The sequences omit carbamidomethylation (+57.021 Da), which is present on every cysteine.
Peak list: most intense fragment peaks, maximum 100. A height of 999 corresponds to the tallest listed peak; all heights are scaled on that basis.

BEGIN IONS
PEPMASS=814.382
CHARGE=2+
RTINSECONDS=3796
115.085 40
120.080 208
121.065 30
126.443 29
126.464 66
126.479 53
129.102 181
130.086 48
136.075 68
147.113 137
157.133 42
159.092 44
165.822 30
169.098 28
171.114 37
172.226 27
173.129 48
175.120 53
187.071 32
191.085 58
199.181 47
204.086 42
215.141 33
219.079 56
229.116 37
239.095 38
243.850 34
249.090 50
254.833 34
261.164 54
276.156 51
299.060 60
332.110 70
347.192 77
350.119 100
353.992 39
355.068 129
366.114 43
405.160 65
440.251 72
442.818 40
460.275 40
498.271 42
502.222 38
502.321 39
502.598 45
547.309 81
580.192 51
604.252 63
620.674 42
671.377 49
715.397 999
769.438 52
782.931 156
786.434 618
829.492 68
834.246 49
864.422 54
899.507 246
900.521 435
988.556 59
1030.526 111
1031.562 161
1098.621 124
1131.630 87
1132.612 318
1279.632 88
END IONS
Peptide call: MSMM[+15.9949]TMLAPASLAEK
Estimated confidence: 0.90
Other possibilities: MSMMTM[+15.9949]LAPASLAEK (0.05)
The site of the modification is ambiguous.
Molecular formula: C67H118N16O22S4; Backbone bonds with an ion: 10 of 14; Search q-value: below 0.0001; Residues the ladder does not order: M1-S2, M4-M6, P9-A10
Identified fragments, taking the likeliest candidate:
147.113 y1
276.156 y2
347.192 y3
460.275 y4
547.309 y5
715.397 y7
786.434 y8
899.507 y9
219.079 b2
350.119 b3
129.102 y1-18
130.086 y1-17
332.110 b3-18
580.192 b5-18
191.085 a2
169.098 internal AP
249.090 internal M[+15.9949]T
366.114 internal SMM[+15.9949]
440.251 internal PASLA

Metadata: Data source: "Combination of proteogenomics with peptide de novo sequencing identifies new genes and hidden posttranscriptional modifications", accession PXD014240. Organism: Sordaria macrospora. The sample: strain: R19027 (wild type); genotype: wild type; genome: PRJNA391581; material: mycelium; time: 7 days; medium: BMM liquid medium; method: trypsin digestion, pH 8. Digested with trypsin.